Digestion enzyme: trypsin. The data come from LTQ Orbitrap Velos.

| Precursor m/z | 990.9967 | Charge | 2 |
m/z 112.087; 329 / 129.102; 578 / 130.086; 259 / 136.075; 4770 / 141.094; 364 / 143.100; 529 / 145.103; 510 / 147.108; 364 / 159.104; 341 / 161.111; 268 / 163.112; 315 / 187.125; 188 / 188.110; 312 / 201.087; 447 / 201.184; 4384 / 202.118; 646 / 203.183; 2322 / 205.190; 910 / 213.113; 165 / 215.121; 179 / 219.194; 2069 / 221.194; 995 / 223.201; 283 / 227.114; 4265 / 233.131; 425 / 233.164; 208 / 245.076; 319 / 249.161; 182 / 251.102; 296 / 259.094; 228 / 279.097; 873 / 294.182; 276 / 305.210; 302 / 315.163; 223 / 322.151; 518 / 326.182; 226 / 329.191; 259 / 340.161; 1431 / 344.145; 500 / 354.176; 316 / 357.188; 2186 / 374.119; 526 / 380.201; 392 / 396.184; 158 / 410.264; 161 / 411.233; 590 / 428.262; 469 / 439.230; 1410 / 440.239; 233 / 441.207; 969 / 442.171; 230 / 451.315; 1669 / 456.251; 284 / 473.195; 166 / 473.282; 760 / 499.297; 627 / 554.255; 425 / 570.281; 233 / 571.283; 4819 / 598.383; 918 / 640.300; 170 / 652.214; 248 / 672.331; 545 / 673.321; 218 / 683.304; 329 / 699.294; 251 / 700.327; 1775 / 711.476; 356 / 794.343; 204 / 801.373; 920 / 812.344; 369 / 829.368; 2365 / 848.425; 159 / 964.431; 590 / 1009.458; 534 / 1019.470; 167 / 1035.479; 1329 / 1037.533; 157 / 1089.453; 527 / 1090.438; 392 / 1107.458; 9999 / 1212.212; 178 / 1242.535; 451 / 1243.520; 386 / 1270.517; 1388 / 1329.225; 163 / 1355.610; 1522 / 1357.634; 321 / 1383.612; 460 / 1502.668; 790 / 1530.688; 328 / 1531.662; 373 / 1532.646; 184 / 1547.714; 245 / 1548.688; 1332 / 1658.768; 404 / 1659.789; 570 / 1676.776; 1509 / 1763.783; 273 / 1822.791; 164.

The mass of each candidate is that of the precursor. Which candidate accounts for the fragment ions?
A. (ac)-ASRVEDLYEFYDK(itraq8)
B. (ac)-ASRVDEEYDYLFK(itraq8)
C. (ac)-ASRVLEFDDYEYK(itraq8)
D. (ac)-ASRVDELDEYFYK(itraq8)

Option B. Ion types: b and y; matched: 6 for A, 13 for B, 5 for C and 7 for D.

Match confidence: 99%
Assignments: 112.087: R-NH3 immonium, 136.075: Y immonium, 201.087: b2, 245.076: int. DE, 251.102: int. YD-CO, 259.094: int. EE, 279.097: int. YD, 305.210: intact tag, 329.191: a3, 340.161: b3-NH3, 344.145: int. VDE, 357.188: b3, 374.119: int. DEE, 428.262: a4, 439.230: b4-NH3, 451.315: y1, 456.251: b4, 554.255: b5-NH3, 571.283: b5, 598.383: y2, 672.331: a6, 683.304: b6-NH3, 700.327: b6, 711.476: y3, 801.373: a7, 812.344: b7-NH3, 829.368: b7, 1089.453: b9-H2O, 1090.438: b9-NH3, 1107.458: b9, 1270.517: b10, 1355.610: a11, 1383.612: b11, 1530.688: b12